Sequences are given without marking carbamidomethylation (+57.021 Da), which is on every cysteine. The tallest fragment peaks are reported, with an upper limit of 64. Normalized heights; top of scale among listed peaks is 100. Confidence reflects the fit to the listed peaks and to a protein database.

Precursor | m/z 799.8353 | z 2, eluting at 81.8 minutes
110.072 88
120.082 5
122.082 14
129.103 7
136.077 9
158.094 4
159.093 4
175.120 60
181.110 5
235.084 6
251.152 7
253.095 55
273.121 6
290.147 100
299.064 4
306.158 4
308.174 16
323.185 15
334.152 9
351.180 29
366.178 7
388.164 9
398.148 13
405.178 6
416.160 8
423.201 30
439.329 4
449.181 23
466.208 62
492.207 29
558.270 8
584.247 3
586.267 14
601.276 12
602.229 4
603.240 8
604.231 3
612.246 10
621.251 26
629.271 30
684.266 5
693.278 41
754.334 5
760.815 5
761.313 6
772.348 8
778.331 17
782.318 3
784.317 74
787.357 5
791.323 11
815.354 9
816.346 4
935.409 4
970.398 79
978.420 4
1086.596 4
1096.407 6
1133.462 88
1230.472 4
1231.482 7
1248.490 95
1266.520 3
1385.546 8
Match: (carb)-GLHDYWYESDDR [0.90]
Modified residues: carbamylation on the N-terminus
Elemental formula: C70H91N19O25
Monoisotopic mass: 1597.6433 Da
Error: +7.9 ppm
Bond coverage: 10 of 11
Fragment matches: 175.120 -> y1 | 290.147 -> y2 | 405.178 -> y3 | 492.207 -> y4 | 621.251 -> y5 | 784.317 -> y6 | 970.398 -> y7 | 1133.462 -> y8 | 1248.490 -> y9 | 1385.546 -> y10 | 693.278 -> y10²⁺ | 351.180 -> b3 | 466.208 -> b4 | 629.271 -> b5 | 815.354 -> b6 | 978.420 -> b7 | 158.094 -> y1-NH3 | 273.121 -> y2-NH3 | 603.240 -> y5-H2O | 604.231 -> y5-NH3 | 1230.472 -> y9-H2O | 684.266 -> y10-H2O²⁺ | 323.185 -> a3 | 601.276 -> a5 | 787.357 -> a6 | 791.323 -> precursor-NH3²⁺ | 251.152 -> internal LH | 253.095 -> internal HD | 366.178 -> internal LHD | 416.160 -> internal HDY | 110.072 -> H immonium | 136.077 -> Y immonium | 159.093 -> W immonium

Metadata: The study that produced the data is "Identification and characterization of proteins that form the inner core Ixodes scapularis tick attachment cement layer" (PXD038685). The study covers Ixodes scapularis and Oryctolagus cuniculus. Conditions of this sample: extract: urea protein extract, trypsin digest. The protease used was trypsin. The mass spectrometer was Q Exactive HF.